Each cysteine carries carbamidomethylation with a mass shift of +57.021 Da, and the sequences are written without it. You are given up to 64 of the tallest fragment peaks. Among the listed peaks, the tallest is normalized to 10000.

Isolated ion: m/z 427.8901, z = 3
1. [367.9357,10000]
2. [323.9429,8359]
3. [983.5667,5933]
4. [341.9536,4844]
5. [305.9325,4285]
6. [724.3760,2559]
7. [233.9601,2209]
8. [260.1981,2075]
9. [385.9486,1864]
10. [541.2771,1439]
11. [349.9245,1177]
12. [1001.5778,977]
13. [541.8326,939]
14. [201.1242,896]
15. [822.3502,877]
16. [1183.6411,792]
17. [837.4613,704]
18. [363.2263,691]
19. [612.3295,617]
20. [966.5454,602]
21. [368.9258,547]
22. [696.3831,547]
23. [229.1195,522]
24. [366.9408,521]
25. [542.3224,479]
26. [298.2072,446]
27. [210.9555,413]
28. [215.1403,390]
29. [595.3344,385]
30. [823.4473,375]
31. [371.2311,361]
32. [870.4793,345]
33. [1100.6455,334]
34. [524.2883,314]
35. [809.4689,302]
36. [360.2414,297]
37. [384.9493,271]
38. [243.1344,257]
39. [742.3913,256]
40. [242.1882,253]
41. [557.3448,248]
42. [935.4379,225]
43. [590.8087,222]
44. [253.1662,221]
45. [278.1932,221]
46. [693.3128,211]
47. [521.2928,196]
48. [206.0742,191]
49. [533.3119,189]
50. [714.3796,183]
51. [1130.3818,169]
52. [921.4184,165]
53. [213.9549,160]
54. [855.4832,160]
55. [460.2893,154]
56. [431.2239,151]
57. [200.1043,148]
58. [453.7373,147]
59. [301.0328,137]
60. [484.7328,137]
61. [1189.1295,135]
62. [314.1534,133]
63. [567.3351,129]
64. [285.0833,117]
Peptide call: TVIRGS(ph)QAELK (confident, 99%)
Mods: phosphorylation on S6
Chemical formula: C51H93N16O20P
Error: -0.4 ppm
Intensity explained: 19%
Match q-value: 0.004
Source protein: E3 ubiquitin-protein ligase RNF181 (RNF181, Q9P0P0)
Fragment ions: b2 (201.1242); y2-H2O (242.1882); y2 (260.1981); y3-H2O (371.2311); y8^2 (484.7328); y9^2 (541.2771); y10^2 (590.8087); y7-H3PO4 (714.3796); y8-H3PO4 (870.4793); y9-H3PO4 (983.5667)

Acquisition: The sample material stems from Homo sapiens. Enzyme used for proteolysis: trypsin. Acquisition instrument: Q Exactive HF-X. Multiply charged fragments may be listed at their singly charged m/z, since the data were charge-deconvoluted.